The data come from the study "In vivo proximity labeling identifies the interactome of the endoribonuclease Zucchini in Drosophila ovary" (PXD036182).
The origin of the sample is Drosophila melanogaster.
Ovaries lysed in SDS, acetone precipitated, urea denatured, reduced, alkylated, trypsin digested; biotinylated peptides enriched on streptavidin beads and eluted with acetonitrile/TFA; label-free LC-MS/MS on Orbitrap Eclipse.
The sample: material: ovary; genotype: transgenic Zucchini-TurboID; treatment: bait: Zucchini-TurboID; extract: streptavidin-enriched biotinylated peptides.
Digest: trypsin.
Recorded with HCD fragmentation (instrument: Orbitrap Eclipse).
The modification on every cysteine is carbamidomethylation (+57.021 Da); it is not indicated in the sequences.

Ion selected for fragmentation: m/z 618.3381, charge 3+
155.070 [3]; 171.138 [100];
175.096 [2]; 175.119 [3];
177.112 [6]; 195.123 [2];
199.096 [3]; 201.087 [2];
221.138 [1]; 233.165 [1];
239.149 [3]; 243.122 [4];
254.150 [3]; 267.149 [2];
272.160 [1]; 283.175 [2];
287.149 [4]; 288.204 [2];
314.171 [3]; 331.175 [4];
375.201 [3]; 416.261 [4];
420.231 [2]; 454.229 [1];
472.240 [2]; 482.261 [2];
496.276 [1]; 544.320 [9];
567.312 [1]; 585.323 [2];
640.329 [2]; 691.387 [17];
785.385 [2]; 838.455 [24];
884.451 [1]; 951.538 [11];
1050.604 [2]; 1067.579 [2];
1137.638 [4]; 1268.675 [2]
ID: ASIAEIMSVLFFQQLR
Estimated probability: 0.99
Other contenders: none in contention
Calculated mass: 1851.9917 Da | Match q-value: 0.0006 | Protein: transketolase (Tkt, Q9VHN7) | Protein positions: 41-56 | Species: Drosophila melanogaster | Observed mass: 1851.992 Da | Cleavage: one end was not made by the enzyme | Order taken from the database: A1-I3, A4-E5
Interpreted peaks:
175.119 y1
254.150 b3-H2O
272.160 b3
288.204 y2
314.171 internal IAE
416.261 y3
454.229 b5-H2O
472.240 b5
544.320 y4
567.312 b6-H2O
585.323 b6
691.387 y5
785.385 b8-H2O
838.455 y6
884.451 b9-H2O
951.538 y7
1050.604 y8
1137.638 y9
1268.675 y10